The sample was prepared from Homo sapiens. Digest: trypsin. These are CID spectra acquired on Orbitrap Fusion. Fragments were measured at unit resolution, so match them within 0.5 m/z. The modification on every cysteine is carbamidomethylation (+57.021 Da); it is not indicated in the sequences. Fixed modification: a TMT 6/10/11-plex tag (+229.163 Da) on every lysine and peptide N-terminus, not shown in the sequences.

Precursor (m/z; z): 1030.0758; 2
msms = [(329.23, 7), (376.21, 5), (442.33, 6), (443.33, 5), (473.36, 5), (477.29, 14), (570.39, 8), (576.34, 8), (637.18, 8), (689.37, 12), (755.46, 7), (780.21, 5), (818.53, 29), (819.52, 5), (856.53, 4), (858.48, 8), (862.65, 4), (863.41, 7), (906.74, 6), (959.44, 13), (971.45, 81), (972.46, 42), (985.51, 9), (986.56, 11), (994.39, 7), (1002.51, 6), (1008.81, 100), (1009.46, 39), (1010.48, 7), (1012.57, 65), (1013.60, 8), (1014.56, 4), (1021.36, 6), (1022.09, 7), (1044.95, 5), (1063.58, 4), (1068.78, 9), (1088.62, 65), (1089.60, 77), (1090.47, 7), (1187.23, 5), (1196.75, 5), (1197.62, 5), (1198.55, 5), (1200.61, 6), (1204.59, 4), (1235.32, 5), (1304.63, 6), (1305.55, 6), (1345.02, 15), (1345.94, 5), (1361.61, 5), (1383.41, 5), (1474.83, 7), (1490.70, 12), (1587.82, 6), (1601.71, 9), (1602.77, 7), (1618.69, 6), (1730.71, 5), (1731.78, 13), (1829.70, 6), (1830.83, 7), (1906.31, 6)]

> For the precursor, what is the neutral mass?
Computed: 2058.137 Da. Method: (m/z − 1.00728) × 2.

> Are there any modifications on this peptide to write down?
No reportable modification.

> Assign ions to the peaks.
ion	m/z
y4	473.36
y7 +YLL	862.65
y9 +PE	1088.62
y11 +TD	1304.63
b1 +V	329.23
b2 +I	442.33
b3 +Q	570.39
b5 +GQ	755.46
b6 +T	856.53
b7 +D	971.45
b8 +P	1068.78
b7 isotope	972.46
y11 isotope	1305.55

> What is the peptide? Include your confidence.
1. VIQGQTDPEYLLLGQR | high, 99%

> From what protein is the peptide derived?
Spectrin beta chain, erythrocytic (SPTB, P11277), residues 1127 to 1142.

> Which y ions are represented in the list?
y4, y7, y9 and y11.

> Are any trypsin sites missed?
None were missed.